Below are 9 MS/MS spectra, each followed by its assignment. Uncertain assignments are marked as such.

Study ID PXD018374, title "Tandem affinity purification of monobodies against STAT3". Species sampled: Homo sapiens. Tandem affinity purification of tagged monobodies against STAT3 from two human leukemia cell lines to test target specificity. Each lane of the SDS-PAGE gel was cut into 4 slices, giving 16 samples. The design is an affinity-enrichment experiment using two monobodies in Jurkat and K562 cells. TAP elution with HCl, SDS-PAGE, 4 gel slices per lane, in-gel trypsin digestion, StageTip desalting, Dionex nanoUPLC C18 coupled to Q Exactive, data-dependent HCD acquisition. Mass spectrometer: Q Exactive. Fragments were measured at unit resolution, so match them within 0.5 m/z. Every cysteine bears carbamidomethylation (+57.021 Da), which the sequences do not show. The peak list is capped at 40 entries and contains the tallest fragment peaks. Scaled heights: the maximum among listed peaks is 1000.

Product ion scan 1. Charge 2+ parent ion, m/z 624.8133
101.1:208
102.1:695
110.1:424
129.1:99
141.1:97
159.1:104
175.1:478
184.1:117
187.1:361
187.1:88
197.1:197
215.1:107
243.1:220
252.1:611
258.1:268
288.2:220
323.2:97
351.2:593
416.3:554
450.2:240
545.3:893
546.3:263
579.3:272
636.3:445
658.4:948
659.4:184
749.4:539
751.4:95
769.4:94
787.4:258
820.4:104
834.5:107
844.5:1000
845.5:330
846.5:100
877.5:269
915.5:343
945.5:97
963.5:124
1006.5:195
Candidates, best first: no confident match

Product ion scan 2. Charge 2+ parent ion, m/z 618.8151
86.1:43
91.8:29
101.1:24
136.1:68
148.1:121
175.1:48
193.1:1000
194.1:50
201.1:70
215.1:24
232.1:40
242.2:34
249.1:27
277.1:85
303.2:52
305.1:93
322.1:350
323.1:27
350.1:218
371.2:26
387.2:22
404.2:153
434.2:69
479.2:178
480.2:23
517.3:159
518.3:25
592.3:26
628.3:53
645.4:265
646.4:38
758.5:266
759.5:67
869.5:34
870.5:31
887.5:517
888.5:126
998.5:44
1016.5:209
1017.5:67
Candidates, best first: no reliable match

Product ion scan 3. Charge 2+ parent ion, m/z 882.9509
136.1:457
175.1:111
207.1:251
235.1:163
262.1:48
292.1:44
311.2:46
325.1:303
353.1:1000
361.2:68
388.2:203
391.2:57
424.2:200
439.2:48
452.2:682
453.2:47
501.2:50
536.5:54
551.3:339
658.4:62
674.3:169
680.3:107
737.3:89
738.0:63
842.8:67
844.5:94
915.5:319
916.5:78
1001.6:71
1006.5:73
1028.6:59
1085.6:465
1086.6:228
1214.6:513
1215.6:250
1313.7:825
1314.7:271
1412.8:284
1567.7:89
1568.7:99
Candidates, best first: none found

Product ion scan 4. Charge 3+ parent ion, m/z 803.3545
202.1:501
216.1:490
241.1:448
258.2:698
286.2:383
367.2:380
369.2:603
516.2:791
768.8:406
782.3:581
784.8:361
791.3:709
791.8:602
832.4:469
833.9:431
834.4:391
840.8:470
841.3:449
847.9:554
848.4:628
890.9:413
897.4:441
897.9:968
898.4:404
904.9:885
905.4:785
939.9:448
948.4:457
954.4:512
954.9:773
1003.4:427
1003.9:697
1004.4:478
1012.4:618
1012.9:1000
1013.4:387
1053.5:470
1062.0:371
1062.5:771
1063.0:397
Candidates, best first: no confident match

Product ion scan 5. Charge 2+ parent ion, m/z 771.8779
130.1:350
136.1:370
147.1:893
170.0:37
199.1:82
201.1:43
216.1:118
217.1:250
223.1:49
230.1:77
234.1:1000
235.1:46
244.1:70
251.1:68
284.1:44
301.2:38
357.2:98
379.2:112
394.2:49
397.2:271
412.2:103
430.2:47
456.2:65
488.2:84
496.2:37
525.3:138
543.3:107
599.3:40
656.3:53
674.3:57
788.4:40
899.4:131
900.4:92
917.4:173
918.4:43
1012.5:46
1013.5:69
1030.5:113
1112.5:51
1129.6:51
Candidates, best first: no reliable match

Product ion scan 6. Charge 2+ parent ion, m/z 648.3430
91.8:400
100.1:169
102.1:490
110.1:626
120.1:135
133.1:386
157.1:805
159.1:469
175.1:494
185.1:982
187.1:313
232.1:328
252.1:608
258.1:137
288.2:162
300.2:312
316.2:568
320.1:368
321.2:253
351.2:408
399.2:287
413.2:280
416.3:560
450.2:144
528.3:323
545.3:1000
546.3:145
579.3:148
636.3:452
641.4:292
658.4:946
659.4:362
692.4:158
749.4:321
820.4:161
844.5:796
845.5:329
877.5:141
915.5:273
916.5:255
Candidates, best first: unassigned

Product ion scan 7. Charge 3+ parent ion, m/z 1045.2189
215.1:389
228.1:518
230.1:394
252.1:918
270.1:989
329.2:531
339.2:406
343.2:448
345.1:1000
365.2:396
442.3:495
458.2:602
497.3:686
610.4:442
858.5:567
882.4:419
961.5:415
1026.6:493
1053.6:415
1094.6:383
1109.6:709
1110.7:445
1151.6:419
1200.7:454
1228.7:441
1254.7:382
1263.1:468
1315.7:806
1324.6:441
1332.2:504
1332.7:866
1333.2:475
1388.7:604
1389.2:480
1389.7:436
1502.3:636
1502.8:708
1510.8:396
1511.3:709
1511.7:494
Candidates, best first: none found

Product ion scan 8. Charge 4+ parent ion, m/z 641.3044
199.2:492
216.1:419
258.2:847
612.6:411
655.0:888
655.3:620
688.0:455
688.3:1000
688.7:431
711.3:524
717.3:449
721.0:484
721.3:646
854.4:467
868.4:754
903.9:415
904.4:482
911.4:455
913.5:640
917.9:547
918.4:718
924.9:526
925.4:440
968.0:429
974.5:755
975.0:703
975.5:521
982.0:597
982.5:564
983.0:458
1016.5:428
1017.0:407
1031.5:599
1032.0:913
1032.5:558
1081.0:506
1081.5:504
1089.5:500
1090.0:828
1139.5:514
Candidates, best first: not identified

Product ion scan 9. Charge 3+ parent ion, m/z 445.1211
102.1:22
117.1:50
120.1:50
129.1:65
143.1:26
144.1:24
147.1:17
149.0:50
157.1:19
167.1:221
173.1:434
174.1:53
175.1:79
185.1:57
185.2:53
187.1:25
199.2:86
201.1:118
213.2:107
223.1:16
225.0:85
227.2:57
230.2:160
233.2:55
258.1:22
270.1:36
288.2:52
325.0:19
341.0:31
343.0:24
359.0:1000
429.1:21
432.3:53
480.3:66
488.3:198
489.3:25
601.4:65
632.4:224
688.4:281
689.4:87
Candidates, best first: none found